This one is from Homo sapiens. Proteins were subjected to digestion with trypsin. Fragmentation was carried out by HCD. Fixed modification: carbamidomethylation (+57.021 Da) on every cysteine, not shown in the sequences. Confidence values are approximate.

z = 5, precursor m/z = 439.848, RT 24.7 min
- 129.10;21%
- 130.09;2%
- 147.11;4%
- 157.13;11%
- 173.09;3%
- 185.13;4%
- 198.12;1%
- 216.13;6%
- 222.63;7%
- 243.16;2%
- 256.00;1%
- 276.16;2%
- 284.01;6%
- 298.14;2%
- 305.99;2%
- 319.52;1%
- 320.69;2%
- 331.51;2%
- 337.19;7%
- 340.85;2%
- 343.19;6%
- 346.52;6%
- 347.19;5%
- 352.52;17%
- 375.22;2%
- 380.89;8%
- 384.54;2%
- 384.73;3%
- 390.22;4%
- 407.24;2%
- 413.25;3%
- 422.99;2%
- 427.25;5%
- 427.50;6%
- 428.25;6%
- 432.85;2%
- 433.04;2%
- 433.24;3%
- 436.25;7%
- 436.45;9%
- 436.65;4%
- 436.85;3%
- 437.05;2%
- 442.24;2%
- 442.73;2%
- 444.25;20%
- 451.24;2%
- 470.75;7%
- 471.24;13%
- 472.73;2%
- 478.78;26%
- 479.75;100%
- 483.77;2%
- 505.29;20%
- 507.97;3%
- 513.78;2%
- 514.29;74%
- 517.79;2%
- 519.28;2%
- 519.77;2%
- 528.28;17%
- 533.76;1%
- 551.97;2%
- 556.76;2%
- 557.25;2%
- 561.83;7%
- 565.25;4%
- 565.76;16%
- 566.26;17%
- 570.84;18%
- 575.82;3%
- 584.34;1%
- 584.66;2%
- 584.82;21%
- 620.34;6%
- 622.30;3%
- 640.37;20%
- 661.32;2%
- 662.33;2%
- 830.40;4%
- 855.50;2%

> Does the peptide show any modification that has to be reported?
Modifications to report: none.

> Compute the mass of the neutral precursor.
Multiplying (m/z − 1.00728) by 5 gives a neutral mass of 2194.204 Da.

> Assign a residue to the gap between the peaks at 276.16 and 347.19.
The match is alanine (A): gap 71.03, residue mass 71.04.

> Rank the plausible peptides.
- KGAKKEGSDGPLATSKPVPAEK | 0.99

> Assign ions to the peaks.
147.11 → y1
276.16 → y2
347.19 → y3
444.25 → y4
222.63 → y4^2
640.37 → y6
320.69 → y6^2
384.73 → y7^2
855.50 → y8
428.25 → y8^2
478.78 → y9^2
319.52 → y9^3
514.29 → y10^2
570.84 → y11^2
413.25 → y12^3
451.24 → b9^2
479.75 → b10^2
528.28 → b11^2
352.52 → b11^3
584.82 → b12^2
390.22 → b12^3
620.34 → b13^2
584.66 → b18^3
129.10 → y1-18
130.09 → y1-17
505.29 → y10-18^2
561.83 → y11-18^2
442.24 → b9-18^2
442.73 → b9-17^2
470.75 → b10-18^2
471.24 → b10-17^2
519.77 → b11-17^2
575.82 → b12-18^2
436.25 → prec-18^5
436.45 → prec-17^5
157.13 → LA-28 internal
173.09 → AT internal
185.13 → LA internal
198.12 → SK-18 internal
216.13 → SK internal
298.14 → PAE internal
436.65 → prec-17^5 isotope
436.85 → prec-17^5 2nd isotope
437.05 → prec-17^5 3rd isotope

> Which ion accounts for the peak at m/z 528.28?
The identity of the m/z 528.28 peak is b11^2: the first 11 residues (KGAKKEGSDGP), charge 2+.

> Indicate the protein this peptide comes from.
Signal recognition particle receptor subunit alpha (SRPRA, P08240), residues 170 to 191.